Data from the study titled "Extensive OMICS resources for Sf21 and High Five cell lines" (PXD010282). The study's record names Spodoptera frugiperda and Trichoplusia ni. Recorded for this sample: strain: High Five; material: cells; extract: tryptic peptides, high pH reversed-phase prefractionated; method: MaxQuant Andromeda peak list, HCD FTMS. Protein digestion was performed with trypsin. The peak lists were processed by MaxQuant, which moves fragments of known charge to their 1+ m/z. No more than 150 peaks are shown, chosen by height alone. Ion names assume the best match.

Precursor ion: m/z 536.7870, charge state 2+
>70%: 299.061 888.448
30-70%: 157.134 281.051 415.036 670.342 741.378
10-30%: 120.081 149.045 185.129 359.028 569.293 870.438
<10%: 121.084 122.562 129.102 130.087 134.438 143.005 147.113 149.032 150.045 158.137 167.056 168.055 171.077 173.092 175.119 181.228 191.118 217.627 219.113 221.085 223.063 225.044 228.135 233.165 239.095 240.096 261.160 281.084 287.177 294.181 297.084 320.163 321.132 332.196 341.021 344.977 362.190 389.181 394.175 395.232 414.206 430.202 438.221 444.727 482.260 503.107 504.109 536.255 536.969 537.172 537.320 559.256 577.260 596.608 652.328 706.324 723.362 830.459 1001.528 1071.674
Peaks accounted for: y1+ +K 147.113; y2+ +F 294.181; y3+ +T 395.232; y4+ +S 482.260; y5+ +S 569.293; y6+ +T 670.342; y7+ +A 741.378; y8+ +F 888.448; y8++ 444.727; y9+ +L 1001.528; b2+ +AL 185.129; b3+ +F 332.196; y1-H2O+ 129.102; y1-NH3+ 130.087; y6-H2O+ 652.328; y7-H2O+ 723.362; y7-H2O++ 362.190; y8-H2O+ 870.438; a2+ 157.134; internal AT 173.092; internal FA-CO 191.118; internal FA 219.113; internal LF-CO 233.165; internal LF 261.160; internal FAT 320.163; immonium F 120.081; immonium F iso1 121.084; a2+ iso1 158.137
Call: ALFATSSTFK (prob. 99%)
Elemental formula: C50H77N11O15
Bond coverage: 9 of 9
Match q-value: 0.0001
From protein: ER membrane protein complex subunit 4 (LOC113493333, A0A7E5VFP8)
Position in protein: 101-110
Species: Trichoplusia ni